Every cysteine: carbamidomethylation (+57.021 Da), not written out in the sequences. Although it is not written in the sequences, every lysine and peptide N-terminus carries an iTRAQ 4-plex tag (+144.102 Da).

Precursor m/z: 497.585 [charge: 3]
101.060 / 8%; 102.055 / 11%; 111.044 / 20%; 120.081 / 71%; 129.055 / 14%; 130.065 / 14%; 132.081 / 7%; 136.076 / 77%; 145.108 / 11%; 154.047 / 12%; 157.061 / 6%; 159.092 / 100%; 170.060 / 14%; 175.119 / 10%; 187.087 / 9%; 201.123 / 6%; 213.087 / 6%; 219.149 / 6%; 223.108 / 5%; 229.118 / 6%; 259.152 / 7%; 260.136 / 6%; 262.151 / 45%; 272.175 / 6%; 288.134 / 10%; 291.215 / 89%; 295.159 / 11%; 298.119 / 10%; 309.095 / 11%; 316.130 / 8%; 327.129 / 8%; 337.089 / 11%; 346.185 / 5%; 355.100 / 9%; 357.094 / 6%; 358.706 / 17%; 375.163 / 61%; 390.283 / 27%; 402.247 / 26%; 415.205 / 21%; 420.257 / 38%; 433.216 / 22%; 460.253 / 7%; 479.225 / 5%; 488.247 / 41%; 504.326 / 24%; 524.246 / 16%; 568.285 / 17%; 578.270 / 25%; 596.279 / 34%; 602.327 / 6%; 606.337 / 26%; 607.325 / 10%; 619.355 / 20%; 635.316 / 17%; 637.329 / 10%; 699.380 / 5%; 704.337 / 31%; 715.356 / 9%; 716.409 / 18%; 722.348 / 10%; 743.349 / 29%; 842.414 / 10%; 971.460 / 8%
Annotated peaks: 291.22: y1, 420.26: y2, 606.34: y3, 260.14: b1, 375.16: b2, 488.25: b3, 635.32: b4, 722.35: b5, 402.25: y2-H2O, 295.16: y3-NH3²⁺, 704.34: b5-H2O, 460.25: a3, 607.33: a4, 201.12: internal DL-CO, 229.12: internal DL, 288.13: internal WE-CO, 298.12: internal WE-H2O, 316.13: internal WE, 102.06: imm. E, 120.08: imm. F, 136.08: imm. Y, 159.09: imm. W, 145.11: intact tag
ID: DDLFSYWEK (confident, 99%)
Chemical formula: C65[13C]6H99N13[15N]2O20; Theoretical neutral mass: 1489.7333 Da; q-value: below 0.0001; Source protein: Golgi associated RAB2 interactor family member 4 (Garin4, B7XG49); Protein's organism: Mus musculus; Neutral mass: 1489.733 Da; Order taken from the database: none

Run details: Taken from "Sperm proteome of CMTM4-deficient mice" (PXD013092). Species of origin: Mus musculus. Experimental condition: material: sperm; itraq mix: Cmtm4 knockout and wild type. Enzyme used for proteolysis: trypsin. The instrument in this experiment was Q Exactive.